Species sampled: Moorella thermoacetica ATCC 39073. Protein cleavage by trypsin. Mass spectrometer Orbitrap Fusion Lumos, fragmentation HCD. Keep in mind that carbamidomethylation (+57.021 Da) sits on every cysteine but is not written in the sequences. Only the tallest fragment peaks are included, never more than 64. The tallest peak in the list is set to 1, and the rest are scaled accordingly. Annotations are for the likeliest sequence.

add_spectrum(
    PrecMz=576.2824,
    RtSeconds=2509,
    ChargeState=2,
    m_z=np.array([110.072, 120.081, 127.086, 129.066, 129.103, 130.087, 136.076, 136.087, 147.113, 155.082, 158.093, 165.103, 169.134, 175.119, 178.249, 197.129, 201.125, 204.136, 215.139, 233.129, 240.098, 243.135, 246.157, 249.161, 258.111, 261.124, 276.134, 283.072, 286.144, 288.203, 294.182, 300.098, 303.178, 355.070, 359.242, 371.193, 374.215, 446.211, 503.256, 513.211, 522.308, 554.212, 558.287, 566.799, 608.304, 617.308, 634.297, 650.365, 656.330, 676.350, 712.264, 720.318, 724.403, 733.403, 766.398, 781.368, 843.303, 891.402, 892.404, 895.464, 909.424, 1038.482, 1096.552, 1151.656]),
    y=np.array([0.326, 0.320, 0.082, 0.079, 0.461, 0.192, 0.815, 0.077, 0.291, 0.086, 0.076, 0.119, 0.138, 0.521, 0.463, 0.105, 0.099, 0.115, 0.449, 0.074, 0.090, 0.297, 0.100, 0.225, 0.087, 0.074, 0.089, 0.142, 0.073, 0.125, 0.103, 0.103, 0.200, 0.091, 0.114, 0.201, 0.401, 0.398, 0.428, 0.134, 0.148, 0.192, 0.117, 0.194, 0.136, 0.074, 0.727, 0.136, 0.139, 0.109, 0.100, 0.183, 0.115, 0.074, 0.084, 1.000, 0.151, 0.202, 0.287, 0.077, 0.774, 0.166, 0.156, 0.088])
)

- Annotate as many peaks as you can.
  175.119: y1 +R, 246.157: y2 +A, 303.178: y3 +G, 374.215: y4 +A, 503.256: y5 +E, 634.297: y6 +M, 781.368: y7 +F, 909.424: y8 +Q, 243.135: b2 +LE, 371.193: b3 +Q, 158.093: y1-NH3, 892.404: y8-NH3, 446.211: y8-H2O²⁺, 215.139: a2, 129.066: internal AG, 240.098: internal EQ-H2O, 258.111: internal EQ, 276.134: internal QF, 120.081: imm(F)

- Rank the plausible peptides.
  LEQFMEAGAR (confidence 99%)